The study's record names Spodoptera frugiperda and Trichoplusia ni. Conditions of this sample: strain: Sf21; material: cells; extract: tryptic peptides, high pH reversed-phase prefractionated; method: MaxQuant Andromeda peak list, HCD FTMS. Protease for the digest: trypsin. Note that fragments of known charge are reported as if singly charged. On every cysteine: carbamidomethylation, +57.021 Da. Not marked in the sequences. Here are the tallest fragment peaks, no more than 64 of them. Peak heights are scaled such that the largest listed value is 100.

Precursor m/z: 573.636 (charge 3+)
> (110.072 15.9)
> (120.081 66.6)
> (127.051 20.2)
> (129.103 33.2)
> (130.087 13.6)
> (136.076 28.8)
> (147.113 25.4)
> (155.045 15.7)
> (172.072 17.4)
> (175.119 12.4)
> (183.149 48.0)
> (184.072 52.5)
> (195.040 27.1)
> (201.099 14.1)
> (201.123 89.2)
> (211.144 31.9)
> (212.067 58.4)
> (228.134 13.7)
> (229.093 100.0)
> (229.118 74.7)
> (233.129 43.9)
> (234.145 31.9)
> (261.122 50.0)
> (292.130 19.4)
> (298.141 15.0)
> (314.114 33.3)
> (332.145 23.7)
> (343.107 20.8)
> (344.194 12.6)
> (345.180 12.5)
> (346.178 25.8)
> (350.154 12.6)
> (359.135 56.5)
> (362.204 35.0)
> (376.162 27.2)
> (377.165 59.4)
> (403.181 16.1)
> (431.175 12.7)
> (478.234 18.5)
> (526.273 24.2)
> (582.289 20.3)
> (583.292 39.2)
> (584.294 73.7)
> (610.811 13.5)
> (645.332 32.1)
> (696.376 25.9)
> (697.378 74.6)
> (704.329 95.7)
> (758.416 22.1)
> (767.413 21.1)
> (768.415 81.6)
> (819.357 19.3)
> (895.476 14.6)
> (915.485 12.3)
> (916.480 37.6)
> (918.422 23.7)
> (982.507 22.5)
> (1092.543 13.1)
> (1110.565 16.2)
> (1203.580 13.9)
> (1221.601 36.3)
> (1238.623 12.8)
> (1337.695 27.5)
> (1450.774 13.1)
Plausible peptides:
  GNPLVQQSHINELNR	fairly confident, 90%
Mods: none | Monoisotopic mass: 1717.8860 Da | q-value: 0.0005 | From protein: DNA-directed RNA polymerase subunit beta (LOC118266689, A0A2H1VAK1) | Organism: Spodoptera frugiperda | Measured neutral mass: 1717.886 Da
Matched peaks:
| m/z | ion |
|---|---|
| 110.072 | immonium H |
| 155.045 | b2-NH3 |
| 172.072 | b2 |
| 175.119 | y1 |
| 610.811 | y10-H2O^2 |
| 645.332 | y5 |
| 758.416 | y6 |
| 895.476 | y7 |
| 982.507 | y8 |
| 1110.565 | y9 |
| 1221.601 | y10-NH3 |
| 1238.623 | y10 |
| 1337.695 | y11 |
| 1450.774 | y12 |